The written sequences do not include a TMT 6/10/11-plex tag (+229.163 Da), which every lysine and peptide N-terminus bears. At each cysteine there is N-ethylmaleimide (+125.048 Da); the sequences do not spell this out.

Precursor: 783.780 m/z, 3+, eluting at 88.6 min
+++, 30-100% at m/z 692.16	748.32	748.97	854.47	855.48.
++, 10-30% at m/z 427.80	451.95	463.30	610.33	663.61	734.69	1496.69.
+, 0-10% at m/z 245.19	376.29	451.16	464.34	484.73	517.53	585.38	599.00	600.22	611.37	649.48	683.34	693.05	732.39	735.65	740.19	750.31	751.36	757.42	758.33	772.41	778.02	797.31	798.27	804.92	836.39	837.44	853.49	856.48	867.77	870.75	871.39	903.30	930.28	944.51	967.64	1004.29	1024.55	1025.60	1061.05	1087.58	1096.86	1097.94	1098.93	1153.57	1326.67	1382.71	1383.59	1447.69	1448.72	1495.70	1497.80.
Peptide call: LKSDMYEGLPFFSK
Confidence: high, 99%
Elemental formula: C102[13C]12H176N19[15N]3O28S
Monoisotopic mass: 2348.3059 Da
Matched intensity: 60%
Protein match: Calcium-independent phospholipase A2-gamma (Pnpla8, Q8K1N1)
Species: Mus musculus
Matched peaks:
mz,ion
376.29,y(1)
463.30,y(2)
610.33,y(3)
757.42,y(4)
854.47,y(5)
427.80,y(5)++
1024.55,y(7)
1153.57,y(8)
1447.69,y(10)
1004.29,y(13)++
451.95,b(4)++
517.53,b(5)++
599.00,b(6)++
663.61,b(7)++
1382.71,b(8)
692.16,b(8)++
1495.70,b(9)
748.32,b(9)++
870.75,b(11)++
836.39,y(5)-H2O
464.34,y(2) 13C
758.33,y(4) 13C
855.48,y(5) 13C
1025.60,y(7) 13C
1496.69,b(9) 13C

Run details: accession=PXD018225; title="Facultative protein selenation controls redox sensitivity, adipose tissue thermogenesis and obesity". The sample was obtained from Mus musculus. The digesting enzyme was trypsin. Instrument: LTQ Orbitrap Velos (fragmentation by CID). The fragment scans are low resolution (about ±0.5 m/z).